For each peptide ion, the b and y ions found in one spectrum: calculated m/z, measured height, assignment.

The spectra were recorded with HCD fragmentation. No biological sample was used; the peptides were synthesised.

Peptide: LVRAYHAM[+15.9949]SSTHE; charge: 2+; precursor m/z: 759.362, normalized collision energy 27
285.119	71	y2
369.261	8	b3
386.167	17	y3
473.199	10	y4
560.231	18	y5
603.361	9	b5
685.835	100	b12(2+)
707.266	9	y6
740.420	23	b6
778.304	16	y7
811.457	19	b7
915.362	9	y8
958.493	19	b8
1149.463	10	y10
1233.604	36	b11

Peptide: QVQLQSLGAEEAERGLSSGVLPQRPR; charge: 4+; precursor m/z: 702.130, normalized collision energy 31
175.119	10	y1
228.134	19	b2
256.161	2	y6(3+)
272.172	5	y2
327.196	9	y5(2+)
356.193	14	b3
383.738	5	y6(2+)
469.277	3	b4
541.641	4	y15(3+)
584.655	7	y16(3+)
627.669	6	y17(3+)
633.867	3	y12(2+)
651.348	14	y18(3+)
653.384	15	y5
670.356	67	y19(3+)
708.050	37	y20(3+)
711.918	3	y13(2+)
737.061	100	y21(3+)
779.747	67	y22(3+)
811.958	4	y15(2+)
817.442	48	y23(3+)
860.128	40	y24(3+)
893.151	4	y25(3+)
941.000	6	y17(2+)
976.519	6	y18(2+)
1005.030	17	y19(2+)
1061.572	3	y20(2+)
1105.088	7	y21(2+)
1169.117	4	y22(2+)

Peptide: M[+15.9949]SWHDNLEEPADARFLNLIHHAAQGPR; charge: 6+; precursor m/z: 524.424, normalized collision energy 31
136.589	5	y2(2+)
165.100	5	y3(2+)
175.119	20	y1
235.075	4	b2
272.172	17	y2
329.193	58	y3
368.696	63	y7(2+)
394.145	17	b6(2+)
437.226	95	y8(2+)
450.687	14	b7(2+)
457.252	48	y4
493.768	27	y9(2+)
528.289	38	y5
543.974	6	y14(3+)
550.310	23	y10(2+)
567.653	58	y15(3+)
579.730	9	b9(2+)
599.326	69	y6
605.996	75	y16(3+)
607.331	19	y11(2+)
629.675	58	y17(3+)
662.026	100	y18(3+)
736.385	68	y7
737.407	25	y13(2+)
787.283	25	b6
873.444	16	y8
900.367	19	b7
1021.955	8	b17(2+)
1029.409	10	b8

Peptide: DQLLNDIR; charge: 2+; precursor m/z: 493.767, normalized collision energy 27
175.119	6	y1
244.093	100	b2
259.140	1	y4(2+)
288.203	42	y2
315.682	1	y5(2+)
357.177	29	b3
372.224	2	y6(2+)
403.230	7	y3
436.253	1	y7(2+)
470.261	2	b4
517.273	44	y4
584.304	1	b5
630.357	74	y5
699.331	1	b6
743.441	78	y6

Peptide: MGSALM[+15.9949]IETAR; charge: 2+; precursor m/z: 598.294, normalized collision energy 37
175.119	46	y1
189.069	44	b2
246.156	13	y2
276.101	46	b3
347.138	11	b4
347.204	41	y3
368.687	7	y6(2+)
425.229	7	y7(2+)
460.222	6	b5
476.246	61	y4
589.330	100	y5
736.366	68	y6
849.450	30	y7
920.487	11	y8
1007.519	7	y9
1064.541	17	y10

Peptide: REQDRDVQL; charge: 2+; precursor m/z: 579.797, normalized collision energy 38
132.102	8	y1
260.160	4	y2
286.151	9	b2
343.172	12	b5(2+)
400.686	100	b6(2+)
414.210	9	b3
450.220	11	b7(2+)
514.249	12	b8(2+)
529.237	38	b4
630.357	28	y5
745.384	3	y6
873.442	12	y7
1002.485	14	y8